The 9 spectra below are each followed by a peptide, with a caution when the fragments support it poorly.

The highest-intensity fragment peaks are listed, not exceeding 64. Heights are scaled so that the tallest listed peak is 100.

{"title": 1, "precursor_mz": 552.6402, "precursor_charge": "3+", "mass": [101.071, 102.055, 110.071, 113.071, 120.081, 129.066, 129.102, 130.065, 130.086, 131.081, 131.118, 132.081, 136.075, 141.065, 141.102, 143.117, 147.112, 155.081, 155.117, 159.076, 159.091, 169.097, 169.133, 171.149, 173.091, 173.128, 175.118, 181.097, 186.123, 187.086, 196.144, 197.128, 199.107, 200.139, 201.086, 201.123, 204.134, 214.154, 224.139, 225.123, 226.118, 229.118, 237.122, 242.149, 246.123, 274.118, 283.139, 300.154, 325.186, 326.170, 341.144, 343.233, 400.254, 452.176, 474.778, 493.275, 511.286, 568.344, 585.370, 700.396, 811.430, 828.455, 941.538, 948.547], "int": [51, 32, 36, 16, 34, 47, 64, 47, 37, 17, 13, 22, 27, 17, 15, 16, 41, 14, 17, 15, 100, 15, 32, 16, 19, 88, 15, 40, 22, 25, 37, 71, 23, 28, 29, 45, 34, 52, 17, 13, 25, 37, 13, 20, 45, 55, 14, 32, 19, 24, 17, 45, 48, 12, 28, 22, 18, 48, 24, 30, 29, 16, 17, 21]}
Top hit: QITVSWLQDGK[Carbamidomethyl]PVK, likely
Peak identities: imm(W) (159.09), y1-H2O (129.10), a2 (214.15), a1 (101.07), y5-NH3 (568.34), y3 (343.23), y1 (147.11), y1-NH3 (130.09), y6 (700.40), b7-NH3 (811.43), y5 (585.37), b3-NH3 (326.17), b2 (242.15), b3-H2O (325.19), b5-H2O (511.29), b2-H2O (224.14), y8 (941.54), b7 (828.46), b2-NH3 (225.12)

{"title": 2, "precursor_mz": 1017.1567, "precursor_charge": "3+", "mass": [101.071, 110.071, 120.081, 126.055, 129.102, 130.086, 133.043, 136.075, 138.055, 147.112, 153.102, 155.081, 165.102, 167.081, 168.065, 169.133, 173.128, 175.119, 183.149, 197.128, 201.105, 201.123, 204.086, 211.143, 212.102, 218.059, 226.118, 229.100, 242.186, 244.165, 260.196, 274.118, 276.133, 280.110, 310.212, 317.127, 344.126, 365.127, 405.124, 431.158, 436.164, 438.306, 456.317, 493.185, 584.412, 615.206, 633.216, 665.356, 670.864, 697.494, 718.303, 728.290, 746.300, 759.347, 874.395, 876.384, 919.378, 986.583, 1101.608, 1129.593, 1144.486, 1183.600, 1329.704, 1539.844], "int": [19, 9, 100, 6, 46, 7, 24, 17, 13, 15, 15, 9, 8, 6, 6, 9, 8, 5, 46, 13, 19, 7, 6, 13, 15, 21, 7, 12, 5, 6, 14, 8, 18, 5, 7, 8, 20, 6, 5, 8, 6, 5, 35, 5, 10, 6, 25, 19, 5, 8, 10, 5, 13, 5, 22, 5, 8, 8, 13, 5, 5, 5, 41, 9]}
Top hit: none found

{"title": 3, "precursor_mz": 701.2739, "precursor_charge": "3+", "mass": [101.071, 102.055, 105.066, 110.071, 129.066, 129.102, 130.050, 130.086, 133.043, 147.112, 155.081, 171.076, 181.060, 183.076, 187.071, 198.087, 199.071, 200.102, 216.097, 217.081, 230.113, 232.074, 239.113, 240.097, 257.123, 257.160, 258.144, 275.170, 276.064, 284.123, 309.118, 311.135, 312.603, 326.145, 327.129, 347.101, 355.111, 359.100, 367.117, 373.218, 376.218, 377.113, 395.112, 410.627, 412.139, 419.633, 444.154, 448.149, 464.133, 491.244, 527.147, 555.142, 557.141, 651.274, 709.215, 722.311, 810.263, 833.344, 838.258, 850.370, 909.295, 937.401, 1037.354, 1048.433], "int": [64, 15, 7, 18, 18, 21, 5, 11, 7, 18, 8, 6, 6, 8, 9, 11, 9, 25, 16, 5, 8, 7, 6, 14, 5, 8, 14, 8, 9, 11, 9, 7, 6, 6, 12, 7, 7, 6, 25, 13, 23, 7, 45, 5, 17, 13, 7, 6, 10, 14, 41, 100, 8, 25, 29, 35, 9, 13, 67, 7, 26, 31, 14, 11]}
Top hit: C[Pyro-carbamidomethyl]GGHC[Carbamidomethyl]PGEAQQSQAC[Carbamidomethyl]DTQK, likely
Peak identities: b5 (555.14), b8 (838.26), imm(Q) (101.07), b4 (395.11), a5 (527.15), y6 (722.31), y8 (937.40), b7 (709.22), b9 (909.30), a4 (367.12), y5 (651.27), int(AQ) (200.10), y3 (376.22), y1-H2O (129.10), imm(H) (110.07), y1 (147.11), int(GGHC[Carbamidomethyl]) (412.14), int(QS) (216.10), imm(E) (102.06), y2-NH3 (258.14), y4 (491.24), b10 (1037.35), b8^2+ (419.63), y7-NH3 (833.34), int(PGE) (284.12), y9-NH3 (1048.43), int(QS-H2O) (198.09), y1-NH3 (130.09), int(C[Carbamidomethyl]D) (276.06), int(DT-H2O) (199.07), a8 (810.26), int(GE) (187.07), int(PG) (155.08), int(TQ) (230.11), y2-H2O (257.16), y2 (275.17), y7 (850.37), b7^2+ (355.11), int(AC[Carbamidomethyl]) (232.07), int(C[Carbamidomethyl]DT) (377.11), int(AC[Carbamidomethyl]D) (347.10), imm(C(cam)) (133.04), int(C[Carbamidomethyl]PGE) (444.15), y5^2+ (326.15), int(C[Carbamidomethyl]DT-H2O) (359.10), int(AC[Carbamidomethyl]DT) (448.15), b8-H2O^2+ (410.63), int(QQ) (257.12), int(DT) (217.08)

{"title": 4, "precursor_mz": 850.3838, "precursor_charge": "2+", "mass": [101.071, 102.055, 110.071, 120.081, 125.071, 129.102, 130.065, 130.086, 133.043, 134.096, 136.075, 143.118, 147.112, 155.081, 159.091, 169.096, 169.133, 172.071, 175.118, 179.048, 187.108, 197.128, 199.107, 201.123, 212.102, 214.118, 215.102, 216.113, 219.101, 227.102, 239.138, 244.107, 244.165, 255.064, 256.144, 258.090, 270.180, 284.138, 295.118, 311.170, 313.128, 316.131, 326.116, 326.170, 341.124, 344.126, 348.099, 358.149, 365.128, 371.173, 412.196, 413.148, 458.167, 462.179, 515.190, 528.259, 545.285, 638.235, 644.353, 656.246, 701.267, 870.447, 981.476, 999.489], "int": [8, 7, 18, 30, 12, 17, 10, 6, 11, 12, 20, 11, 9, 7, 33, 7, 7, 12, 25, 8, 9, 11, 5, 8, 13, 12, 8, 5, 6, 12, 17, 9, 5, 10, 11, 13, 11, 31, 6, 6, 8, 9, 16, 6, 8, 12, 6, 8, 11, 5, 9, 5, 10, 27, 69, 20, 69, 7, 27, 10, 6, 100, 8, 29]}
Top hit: C[Pyro-carbamidomethyl]TVNGWEPEVPC[Carbamidomethyl]LR, likely
Peak identities: y7 (870.45), b5 (515.19), y4 (545.29), imm(W) (159.09), y8 (999.49), y5 (644.35), y1 (175.12), y4-NH3 (528.26), b3-H2O (326.12), int(PC[Carbamidomethyl]) (258.09), int(VN) (214.12), b3 (344.13), int(NG) (172.07), int(EP) (227.10), imm(C(cam)) (133.04), int(VP) (197.13), b4 (458.17), a3 (316.13), int(GW) (244.11), int(TV) (201.12), int(NGW) (358.15), y8-H2O (981.48), imm(E) (102.06), int(VP-CO) (169.13), int(PEV) (326.17), b6 (701.27), int(PC[Carbamidomethyl]L) (371.17), int(GW-CO) (216.11), int(EP-CO) (199.11)

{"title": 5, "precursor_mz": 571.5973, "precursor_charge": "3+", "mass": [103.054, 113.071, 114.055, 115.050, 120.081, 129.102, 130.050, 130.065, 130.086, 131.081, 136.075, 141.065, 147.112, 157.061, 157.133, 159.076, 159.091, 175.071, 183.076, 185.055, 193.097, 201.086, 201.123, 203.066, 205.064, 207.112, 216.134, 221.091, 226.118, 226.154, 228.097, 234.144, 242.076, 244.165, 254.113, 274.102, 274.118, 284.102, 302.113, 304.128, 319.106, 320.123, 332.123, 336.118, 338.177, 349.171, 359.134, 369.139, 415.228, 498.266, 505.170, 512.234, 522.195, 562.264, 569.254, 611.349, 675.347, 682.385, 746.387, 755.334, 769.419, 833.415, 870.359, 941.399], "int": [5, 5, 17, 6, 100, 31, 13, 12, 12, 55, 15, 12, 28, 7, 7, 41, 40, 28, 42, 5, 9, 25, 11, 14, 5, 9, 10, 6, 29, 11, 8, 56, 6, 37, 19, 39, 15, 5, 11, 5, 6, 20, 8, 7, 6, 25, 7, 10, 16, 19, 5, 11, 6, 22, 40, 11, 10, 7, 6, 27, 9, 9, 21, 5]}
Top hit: DSFGDLSSASAIM[Oxidation]GNPK, near certain
Formula: C71H113N19O28S
Bonds covered: 8 of 16
Peptide ends: one end was not made by the enzyme
Peak identities: imm(F) (120.08), y2 (244.17), y1-H2O (129.10), y1 (147.11), a2 (175.07), y5 (562.26), int(FGD) (320.12), y5-CH4SO (498.27), y4 (415.23), b2 (203.07), y1-NH3 (130.09), y6-CH4SO (611.35), y2-H2O (226.15), y6 (675.35), y8-CH4SO (769.42), y8 (833.42), b3-H2O (332.12), y7-CH4SO (682.39), y7 (746.39), y6^2+ (338.18), int(M[Oxidation]GN) (319.11), b2-H2O (185.06)

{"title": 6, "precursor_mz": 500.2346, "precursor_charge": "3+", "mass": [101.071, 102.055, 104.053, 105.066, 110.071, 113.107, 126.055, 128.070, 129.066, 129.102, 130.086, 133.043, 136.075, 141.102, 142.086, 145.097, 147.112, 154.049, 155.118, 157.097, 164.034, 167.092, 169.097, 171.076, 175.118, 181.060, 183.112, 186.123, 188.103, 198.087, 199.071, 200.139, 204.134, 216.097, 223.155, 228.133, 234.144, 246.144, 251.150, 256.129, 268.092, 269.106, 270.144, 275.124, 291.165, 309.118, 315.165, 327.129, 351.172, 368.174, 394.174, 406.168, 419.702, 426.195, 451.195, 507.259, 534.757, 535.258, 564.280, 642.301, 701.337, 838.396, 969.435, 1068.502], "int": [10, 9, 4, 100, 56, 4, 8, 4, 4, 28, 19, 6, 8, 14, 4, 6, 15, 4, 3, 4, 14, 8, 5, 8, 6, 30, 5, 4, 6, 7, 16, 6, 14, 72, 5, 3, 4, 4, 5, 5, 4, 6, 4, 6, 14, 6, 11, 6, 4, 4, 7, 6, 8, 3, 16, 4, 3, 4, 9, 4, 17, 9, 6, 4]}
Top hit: SQSQVMHH[Carbamidomethyl]IC[Carbamidomethyl]SK, likely
Peak identities: b2 (216.10), imm(H) (110.07), y1-H2O (129.10), y1-NH3 (130.09), y5 (701.34), b2-NH3 (199.07), y1 (147.11), int(SQV) (315.17), imm(Q) (101.07), y6 (838.40), y6^2+ (419.70), y3 (394.17), b2-H2O (198.09), a2 (188.10), y7 (969.44), imm(C(cam)) (133.04), imm(M) (104.05), y4 (507.26), y5^2+ (351.17), y2 (234.14), y10^2+ (642.30), y8^2+ isotope (535.26), int(VMH) (368.17), y8 (1068.50), y8^2+ (534.76)

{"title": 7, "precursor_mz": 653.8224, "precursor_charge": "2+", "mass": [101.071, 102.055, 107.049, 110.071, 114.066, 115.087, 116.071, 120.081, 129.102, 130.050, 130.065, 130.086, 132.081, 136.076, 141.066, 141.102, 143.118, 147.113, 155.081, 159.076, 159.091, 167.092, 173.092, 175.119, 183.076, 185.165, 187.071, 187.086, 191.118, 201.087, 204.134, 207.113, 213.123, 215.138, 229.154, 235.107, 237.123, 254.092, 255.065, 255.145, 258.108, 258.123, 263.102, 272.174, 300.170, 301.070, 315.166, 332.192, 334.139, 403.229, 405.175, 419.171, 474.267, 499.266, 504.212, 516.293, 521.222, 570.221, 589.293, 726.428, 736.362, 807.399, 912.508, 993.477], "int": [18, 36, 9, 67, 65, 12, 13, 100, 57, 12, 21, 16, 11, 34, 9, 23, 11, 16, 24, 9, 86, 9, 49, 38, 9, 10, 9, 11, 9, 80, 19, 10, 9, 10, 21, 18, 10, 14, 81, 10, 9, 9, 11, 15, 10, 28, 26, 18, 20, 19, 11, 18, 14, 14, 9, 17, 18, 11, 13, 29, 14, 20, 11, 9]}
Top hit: AELWAFDAAQGK, near certain
Formula: C60H87N15O18
Bonds covered: 10 of 11
Peptide ends: one end was not made by the enzyme
Peak identities: imm(F) (120.08), imm(W) (159.09), b2 (201.09), y1-H2O (129.10), a2 (173.09), imm(E) (102.06), y3-NH3 (315.17), y8 (807.40), int(AFD) (334.14), y4 (403.23), y2 (204.13), imm(Q) (101.07), y3 (332.19), y1 (147.11), y1-NH3 (130.09), y7 (736.36), y5 (474.27), y6 (589.29), int(AFDA) (405.18), b2-H2O (183.08), y9 (993.48), int(DAA) (258.11)

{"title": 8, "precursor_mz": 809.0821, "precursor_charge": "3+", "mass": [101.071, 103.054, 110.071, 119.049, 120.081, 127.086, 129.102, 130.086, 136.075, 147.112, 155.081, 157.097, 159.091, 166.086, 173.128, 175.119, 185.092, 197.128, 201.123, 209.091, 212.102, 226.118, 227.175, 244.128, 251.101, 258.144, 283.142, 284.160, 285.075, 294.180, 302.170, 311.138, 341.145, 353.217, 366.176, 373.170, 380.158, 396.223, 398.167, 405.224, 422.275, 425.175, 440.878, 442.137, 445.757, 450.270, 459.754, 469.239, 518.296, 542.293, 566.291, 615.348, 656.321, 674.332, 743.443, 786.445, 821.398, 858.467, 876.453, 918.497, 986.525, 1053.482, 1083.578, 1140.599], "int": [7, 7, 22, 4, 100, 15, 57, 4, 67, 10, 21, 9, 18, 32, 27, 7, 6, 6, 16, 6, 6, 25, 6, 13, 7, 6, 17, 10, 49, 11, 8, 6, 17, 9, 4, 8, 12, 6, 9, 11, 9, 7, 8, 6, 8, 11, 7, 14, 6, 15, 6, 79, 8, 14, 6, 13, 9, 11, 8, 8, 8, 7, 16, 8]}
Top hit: DKETTVFYSITGPGADKPPVGVF, near certain
Formula: C112H169N25O35
Bonds covered: 12 of 22
Peptide ends: one end was not made by the enzyme
Peak identities: imm(F) (120.08), y6 (615.35), imm(Y) (136.08), int(VG-CO) (129.10), y1 (166.09), int(TV-CO) (173.13), b2-H2O (226.12), int(GP) (155.08), int(PGAD) (341.15), int(FY-CO) (283.14), int(TV) (201.12), y11 (1083.58), y11^2+ (542.29), int(GP-CO) (127.09), b6 (674.33), int(PGADK) (469.24), b2 (244.13), int(FYS-H2O) (380.16), int(PPVGV) (450.27), y8 (858.47), int(PPV) (294.18), int(TTV-H2O) (284.16), int(VG) (157.10), int(PVGV) (353.22), int(FYS) (398.17), int(KPPV) (422.28), b7 (821.40), y12 (1140.60), b6-H2O (656.32), b3 (373.17), int(TTV) (302.17), y10 (986.53), y17^2+ (876.45), b9-H2O (1053.48), int(YS) (251.10), int(PV) (197.13), int(KE) (258.14), int(PGADKP) (566.29), y7 (743.44), y5 (518.30), int(GPG) (212.10), int(FY) (311.14)

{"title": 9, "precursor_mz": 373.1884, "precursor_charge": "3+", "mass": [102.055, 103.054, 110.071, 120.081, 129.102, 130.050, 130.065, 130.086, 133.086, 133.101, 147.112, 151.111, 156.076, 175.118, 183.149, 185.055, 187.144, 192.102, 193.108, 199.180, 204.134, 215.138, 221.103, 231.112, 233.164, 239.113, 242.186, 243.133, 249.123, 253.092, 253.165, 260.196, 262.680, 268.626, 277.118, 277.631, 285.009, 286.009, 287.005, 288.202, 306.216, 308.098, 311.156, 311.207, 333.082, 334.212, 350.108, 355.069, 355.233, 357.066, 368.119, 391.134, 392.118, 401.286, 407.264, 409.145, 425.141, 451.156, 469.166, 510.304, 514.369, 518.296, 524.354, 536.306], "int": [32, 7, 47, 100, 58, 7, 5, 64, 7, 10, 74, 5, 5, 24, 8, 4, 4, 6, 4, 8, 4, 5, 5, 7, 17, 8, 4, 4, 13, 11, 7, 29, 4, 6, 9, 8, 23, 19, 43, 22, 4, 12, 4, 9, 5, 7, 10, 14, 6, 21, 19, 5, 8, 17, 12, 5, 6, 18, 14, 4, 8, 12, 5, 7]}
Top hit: DDHTLEFLK, near certain
Formula: C50H76N12O17
Bonds covered: 6 of 8
Peptide ends: one end was not made by the enzyme
Peak identities: imm(F) (120.08), y1 (147.11), y1-NH3 (130.09), y1-H2O (129.10), imm(H) (110.07), imm(E) (102.06), y2 (260.20), b3 (368.12), b4-H2O (451.16), b4 (469.17), int(EF-CO) (249.12), y3 (407.26), y4-H2O (518.30), int(DH) (253.09), b3-H2O (350.11), int(EF) (277.12), int(HT) (239.11), y4 (536.31), int(HT-H2O) (221.10), int(TL) (215.14), y2-H2O (242.19), int(TL-CO) (187.14), int(LE) (243.13), y3^2+ (204.13)

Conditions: The biological source of the sample is Rattus norvegicus. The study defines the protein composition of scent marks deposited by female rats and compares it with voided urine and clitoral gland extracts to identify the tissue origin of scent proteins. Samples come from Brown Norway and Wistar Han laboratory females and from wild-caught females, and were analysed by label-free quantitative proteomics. Scent marks, urine or clitoral gland extracts diluted in 25 mM ammonium bicarbonate, in-solution trypsin digestion; nanoLC C18 (50 cm) 3-40% acetonitrile gradient, Q Exactive or Q Exactive HF, DDA top-10 HCD, label-free quantification. Peptides were generated by digestion with trypsin.